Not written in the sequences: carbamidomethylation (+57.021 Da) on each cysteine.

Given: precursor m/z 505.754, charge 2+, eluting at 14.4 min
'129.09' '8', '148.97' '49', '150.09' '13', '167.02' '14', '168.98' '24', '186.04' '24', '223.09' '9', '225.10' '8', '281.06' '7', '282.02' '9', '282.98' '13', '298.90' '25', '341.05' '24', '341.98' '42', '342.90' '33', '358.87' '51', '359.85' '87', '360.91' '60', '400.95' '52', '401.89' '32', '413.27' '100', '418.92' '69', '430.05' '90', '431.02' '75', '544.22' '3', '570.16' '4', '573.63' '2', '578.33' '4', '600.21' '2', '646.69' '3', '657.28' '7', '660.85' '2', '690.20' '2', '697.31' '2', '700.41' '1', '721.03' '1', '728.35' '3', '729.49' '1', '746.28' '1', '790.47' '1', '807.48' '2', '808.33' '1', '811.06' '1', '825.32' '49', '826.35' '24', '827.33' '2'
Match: GQPASHGQTK
Confidence in the match: 0.99
Modified residues: none
Elemental formula: C41H67N15O15
Calculated monoisotopic mass: 1009.4941 Da
Matched intensity: 25%
Cleavages seen: 5 of 9
From protein: Large ribosomal subunit protein uL3m (Mrpl3, Q99N95)
Protein positions: 226-235
Taxon: Mus musculus
Precursor neutral mass: 1009.493 Da
Ion assignments: 129.09 [y1-H2O], 168.98 [b2-NH3], 186.04 [b2], 282.98 [b3], 413.27 [y8^2], 570.16 [y5], 578.33 [b6], 657.28 [y6], 728.35 [y7], 729.49 [y7 iso1], 807.48 [y8-H2O], 825.32 [y8], 826.35 [y8 iso1]

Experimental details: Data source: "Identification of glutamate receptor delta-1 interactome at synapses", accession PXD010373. The sample originates from Mus musculus. Experimental condition: strain: Swiss; material: brain synaptic membrane fraction; time: postnatal day 15; extract: immunoprecipitation, on-bead tryptic digest. Cleaved with trypsin. MS2 spectra: HCD, acquired on Orbitrap Fusion Lumos. Expect fragment mass errors of up to 0.5 m/z.